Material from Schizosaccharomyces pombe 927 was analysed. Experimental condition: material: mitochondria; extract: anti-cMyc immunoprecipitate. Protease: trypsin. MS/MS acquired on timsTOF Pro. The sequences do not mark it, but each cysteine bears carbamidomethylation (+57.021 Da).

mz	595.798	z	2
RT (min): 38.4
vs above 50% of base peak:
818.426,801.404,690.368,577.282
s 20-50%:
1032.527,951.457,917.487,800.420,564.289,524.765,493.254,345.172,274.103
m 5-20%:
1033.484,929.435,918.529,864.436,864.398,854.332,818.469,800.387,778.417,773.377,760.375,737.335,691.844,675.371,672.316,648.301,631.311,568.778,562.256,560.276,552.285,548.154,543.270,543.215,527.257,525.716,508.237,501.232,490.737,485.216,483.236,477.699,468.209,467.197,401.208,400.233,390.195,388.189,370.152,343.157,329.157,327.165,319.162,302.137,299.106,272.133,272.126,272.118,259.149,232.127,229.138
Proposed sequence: ASDVQLTEAEK (prob. 99%)
Mods: none
Calculated monoisotopic mass: 1189.5826 Da
Species: Schizosaccharomyces pombe
Neutral mass: 1189.581 Da
Order taken from the database: T7-K11
Peak assignments: 577.282 -> y5+ | 690.368 -> y6+ | 818.426 -> y7+ | 917.487 -> y8+ | 1032.527 -> y9+ | 560.276 -> y10++ | 274.103 -> b3+ | 501.232 -> b5+ | 800.420 -> y7-H2O+ | 801.404 -> y7-NH3+ | 401.208 -> y7-NH3++ | 302.137 -> internal SDV